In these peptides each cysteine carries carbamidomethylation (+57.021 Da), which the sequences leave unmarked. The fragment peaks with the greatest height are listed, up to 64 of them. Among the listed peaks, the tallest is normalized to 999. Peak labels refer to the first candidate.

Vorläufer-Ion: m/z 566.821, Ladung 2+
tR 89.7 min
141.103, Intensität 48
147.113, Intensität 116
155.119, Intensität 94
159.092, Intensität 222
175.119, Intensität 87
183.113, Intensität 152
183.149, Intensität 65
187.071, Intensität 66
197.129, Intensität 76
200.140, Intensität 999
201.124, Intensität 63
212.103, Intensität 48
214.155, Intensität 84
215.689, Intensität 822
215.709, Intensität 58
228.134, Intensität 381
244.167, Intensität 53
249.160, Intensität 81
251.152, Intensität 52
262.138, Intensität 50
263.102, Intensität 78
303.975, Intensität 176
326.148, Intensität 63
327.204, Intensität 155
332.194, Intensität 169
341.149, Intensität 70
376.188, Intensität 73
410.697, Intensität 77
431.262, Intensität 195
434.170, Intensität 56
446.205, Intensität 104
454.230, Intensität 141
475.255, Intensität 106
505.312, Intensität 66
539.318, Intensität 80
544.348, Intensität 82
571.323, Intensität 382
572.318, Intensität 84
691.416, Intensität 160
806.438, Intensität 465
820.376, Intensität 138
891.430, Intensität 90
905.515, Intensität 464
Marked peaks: 147.113: y(1), 332.194: y(3), 431.262: y(4), 544.348: y(5), 691.416: y(6), 806.438: y(7), 905.515: y(8), 228.134: b(2), 327.204: b(3), 201.124: y(2)-NH3, 200.140: a(2), 263.102: int(DF), 376.188: int(DFI), 475.255: int(LVDF)
Peptide call: NLVDFIVNAK (near certain)
Mods: none
Molecular formula: C52H85N13O15
Explained intensity: 49%
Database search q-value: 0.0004
Neutral mass: 1131.627 Da
Order not fixed by the main ion series: N1-L2, N8-A9

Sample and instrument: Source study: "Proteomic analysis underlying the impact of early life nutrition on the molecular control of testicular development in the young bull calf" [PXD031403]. Derived from Bos taurus. The proteins were cleaved with trypsin. Data were collected with HCD fragmentation on Q Exactive.